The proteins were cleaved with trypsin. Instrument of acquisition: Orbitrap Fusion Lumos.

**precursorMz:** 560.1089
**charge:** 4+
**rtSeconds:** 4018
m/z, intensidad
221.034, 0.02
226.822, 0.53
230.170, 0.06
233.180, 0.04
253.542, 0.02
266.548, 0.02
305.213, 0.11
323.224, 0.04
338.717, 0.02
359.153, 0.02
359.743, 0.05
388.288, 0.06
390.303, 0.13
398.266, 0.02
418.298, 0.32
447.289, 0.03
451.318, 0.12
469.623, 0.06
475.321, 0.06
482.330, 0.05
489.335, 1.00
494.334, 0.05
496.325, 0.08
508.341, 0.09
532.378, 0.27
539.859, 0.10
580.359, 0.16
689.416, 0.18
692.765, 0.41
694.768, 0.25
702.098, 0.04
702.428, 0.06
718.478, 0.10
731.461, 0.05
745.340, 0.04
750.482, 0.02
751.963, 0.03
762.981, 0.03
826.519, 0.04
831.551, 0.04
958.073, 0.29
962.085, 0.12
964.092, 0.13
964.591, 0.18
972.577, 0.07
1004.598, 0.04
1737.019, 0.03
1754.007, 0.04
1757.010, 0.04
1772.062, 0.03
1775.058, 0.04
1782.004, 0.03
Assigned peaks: 451.318 (y1), 508.341 (y2), 718.478 (y4), 359.743 (y4^2), 494.334 (y6^2), 580.359 (y8^2), 418.298 (b1), 539.859 (b4^2), 469.623 (b7^3), 751.963 (b8-17^2), 390.303 (a1), 305.213 (whole tag)
Putative peptide: (+304.21)-LLK(+304.21)DGDRLPIGK(+304.21) - firm, 99%
Mods: a TMTpro tag on the N-terminus, a TMTpro tag on K3 and a TMTpro tag on K12; Calculated monoisotopic mass: 2236.4089 Da; Precursor mass error: -1.1 ppm; Intensity explained: 23%; Observed mass: 2236.406 Da; Order not fixed by the main ion series: L2-D4, G5-D6, P9-I10